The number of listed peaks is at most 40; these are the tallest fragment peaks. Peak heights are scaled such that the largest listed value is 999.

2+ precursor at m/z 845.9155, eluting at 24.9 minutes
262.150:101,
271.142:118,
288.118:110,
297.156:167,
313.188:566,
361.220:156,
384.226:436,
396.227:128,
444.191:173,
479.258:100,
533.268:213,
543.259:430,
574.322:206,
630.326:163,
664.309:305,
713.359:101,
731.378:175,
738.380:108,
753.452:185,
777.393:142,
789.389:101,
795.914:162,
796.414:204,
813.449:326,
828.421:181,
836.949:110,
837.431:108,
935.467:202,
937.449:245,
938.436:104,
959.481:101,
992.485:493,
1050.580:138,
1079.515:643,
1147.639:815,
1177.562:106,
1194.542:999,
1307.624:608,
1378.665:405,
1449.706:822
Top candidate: IQAALDSGGTIMGDVSR
Confidence: probable
PTMs: none; Error: -11.3 ppm; Matched intensity: 59%; Protein match: histidine kinase (MXAN_2785, Q1D8M1); Precursor neutral mass: 1689.816 Da; Order not fixed by the main ion series: G9-T10, G13-D14, S16-R17
Explained peaks: y_12 = 1194.54, y_15 = 1449.71, y_11 = 1079.52, y_13 = 1307.62, b_3 = 313.19, y_10 = 992.49, b_4 = 384.23, y_14 = 1378.67, y_6 = 664.31, y_5 = 533.27, y_9 = 935.47, y_3 = 361.22, y_7 = 777.39, QAA internal = 271.14, b_8-H2O = 738.38, y_2 = 262.15, y_16²⁺ = 789.39

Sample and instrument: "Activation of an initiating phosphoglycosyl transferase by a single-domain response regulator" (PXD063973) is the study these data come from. Sample species: Myxococcus xanthus DK 1622. Experimental condition: strain: DK1622 background; material: cells. Digestion was done with trypsin. Measured on Orbitrap Exploris 480 (HCD).